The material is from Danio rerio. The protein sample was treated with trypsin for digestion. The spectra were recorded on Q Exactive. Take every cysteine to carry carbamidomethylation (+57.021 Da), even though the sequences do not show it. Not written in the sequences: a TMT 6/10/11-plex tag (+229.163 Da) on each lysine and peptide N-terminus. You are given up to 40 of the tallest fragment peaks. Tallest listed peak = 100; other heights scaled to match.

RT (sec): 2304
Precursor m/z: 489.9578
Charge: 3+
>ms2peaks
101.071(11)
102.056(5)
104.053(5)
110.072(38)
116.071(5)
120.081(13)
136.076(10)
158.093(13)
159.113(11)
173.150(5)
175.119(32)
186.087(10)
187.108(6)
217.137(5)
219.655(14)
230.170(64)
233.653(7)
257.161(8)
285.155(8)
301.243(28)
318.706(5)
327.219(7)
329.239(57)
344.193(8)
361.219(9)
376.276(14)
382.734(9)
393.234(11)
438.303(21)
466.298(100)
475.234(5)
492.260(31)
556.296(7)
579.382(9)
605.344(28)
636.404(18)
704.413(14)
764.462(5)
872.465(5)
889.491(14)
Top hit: VHIGQVIMSVR
Probability correct: 99%
Mods: only the fixed ones | Formula: C62[13C]4H115N18[15N]O16S | Precursor mass error: -5.4 ppm | Explained intensity: 86% | Cleavages seen: 9 of 10 | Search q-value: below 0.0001 | Protein match: Large ribosomal subunit protein uL16 (rpl10, Q7ZV96) | Taxon: Danio rerio | Order not fixed by the main ion series: S9-V10
Peak labels: 101.071 imm Q; 104.053 imm M; 110.072 imm H; 158.093 y1-NH3; 159.113 internal SV-CO; 175.119 y1; 186.087 internal GQ; 187.108 internal SV; 230.170 cleaved tag; 233.653 b2^2+; 257.161 y2-NH3; 285.155 internal GQV; 301.243 a1; 318.706 b4^2+; 329.239 b1; 344.193 y3-NH3; 361.219 y3; 382.734 b5^2+; 438.303 a2; 466.298 b2; 475.234 y4-NH3; 492.260 y4; 579.382 b3; 605.344 y5; 636.404 b4; 704.413 y6; 764.462 b5; 872.465 y8-NH3; 889.491 y8